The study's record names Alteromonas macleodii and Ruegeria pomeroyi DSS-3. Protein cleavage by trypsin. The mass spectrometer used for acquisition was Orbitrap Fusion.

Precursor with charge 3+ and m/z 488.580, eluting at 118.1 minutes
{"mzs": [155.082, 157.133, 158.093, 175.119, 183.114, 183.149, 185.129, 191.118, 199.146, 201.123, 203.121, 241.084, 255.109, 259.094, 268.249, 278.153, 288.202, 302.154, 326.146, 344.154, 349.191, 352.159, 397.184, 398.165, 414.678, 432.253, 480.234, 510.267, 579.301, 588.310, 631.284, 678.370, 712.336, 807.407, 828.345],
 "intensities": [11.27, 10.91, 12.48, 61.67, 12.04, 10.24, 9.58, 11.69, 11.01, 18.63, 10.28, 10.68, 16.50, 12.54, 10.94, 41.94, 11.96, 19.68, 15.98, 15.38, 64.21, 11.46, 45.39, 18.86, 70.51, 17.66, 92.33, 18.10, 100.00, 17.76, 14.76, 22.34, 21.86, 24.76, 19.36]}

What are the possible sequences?
AGNTALEEVVMAMK (99%)

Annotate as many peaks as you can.
579.301 -> y5, 480.234 -> y4, 349.191 -> y3, 397.184 -> b5-H2O, 278.153 -> y2, 807.407 -> y7, 678.370 -> y6, 302.154 -> VMA internal, 398.165 -> b5-NH3, 510.267 -> b6-H2O, 326.146 -> b4-H2O, 344.154 -> b4, 259.094 -> EE internal, 199.146 -> VV internal, 157.133 -> AL-CO internal, 241.084 -> EE-H2O internal, 185.129 -> AL internal

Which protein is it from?
2-isopropylmalate synthase (leuA, Q5LWC0, Ruegeria pomeroyi), residues 240 to 253.

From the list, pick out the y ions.
y2, y3, y4, y5, y6 and y7.